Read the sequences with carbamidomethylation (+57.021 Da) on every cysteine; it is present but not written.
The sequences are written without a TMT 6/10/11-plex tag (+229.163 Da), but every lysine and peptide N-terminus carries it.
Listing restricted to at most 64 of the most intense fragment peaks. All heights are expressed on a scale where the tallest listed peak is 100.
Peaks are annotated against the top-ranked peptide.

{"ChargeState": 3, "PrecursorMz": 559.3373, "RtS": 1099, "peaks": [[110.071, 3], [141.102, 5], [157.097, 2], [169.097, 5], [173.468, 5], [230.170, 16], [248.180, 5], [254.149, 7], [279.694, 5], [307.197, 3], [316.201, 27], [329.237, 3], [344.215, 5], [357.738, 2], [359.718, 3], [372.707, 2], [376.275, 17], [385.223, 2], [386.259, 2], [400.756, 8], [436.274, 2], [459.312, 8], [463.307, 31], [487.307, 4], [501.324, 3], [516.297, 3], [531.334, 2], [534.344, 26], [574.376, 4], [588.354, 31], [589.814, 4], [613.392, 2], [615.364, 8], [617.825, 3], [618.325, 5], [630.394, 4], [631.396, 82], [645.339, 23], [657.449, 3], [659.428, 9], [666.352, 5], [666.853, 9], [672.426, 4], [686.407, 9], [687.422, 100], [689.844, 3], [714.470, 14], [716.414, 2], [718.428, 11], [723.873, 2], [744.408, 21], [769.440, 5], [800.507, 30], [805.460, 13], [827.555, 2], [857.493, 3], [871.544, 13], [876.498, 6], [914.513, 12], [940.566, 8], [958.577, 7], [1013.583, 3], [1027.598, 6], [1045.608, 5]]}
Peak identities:
m/z 141.102: PA-CO internal
m/z 157.097: GV internal
m/z 169.097: PA internal
m/z 230.170: cleaved tag
m/z 307.197: y4-H2O++
m/z 316.201: y4++
m/z 329.237: b1
m/z 359.718: y5++
m/z 376.275: y1
m/z 463.307: y2
m/z 531.334: b3
m/z 534.344: y3
m/z 588.354: b4
m/z 613.392: y4-H2O
m/z 631.396: y4
m/z 659.428: a5
m/z 687.422: b5
m/z 718.428: y5
m/z 800.507: b6
m/z 805.460: y6
m/z 871.544: b7
m/z 876.498: y7
m/z 940.566: b8-H2O
m/z 958.577: b8
m/z 1027.598: b9-H2O
m/z 1045.608: b9
Peptide call: VTTGVLASSPASK
Estimated probability: 99%
Modified residues: only the fixed ones | Elemental formula: C68[13C]8H132N16[15N]2O23 | Calculated mass: 1674.9922 Da | Error: -1.3 ppm | Explained intensity: 68% | Bond coverage: 11 of 12 | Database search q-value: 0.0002 | Organism: Chaetomium thermophilum | Precursor neutral mass: 1674.990 Da

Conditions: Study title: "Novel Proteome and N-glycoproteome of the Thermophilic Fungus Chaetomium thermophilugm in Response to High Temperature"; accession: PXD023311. Species: Thermochaetoides thermophila. Sample details: strain: CGMCC 3.17990; material: mycelium; medium: CCM medium; time: 3 days growth; temperature: 30, 50 and 55 °C mixed in one TMT set; fraction: 3. Protease used: trypsin. Fragmentation by HCD; spectra measured on Q Exactive Plus.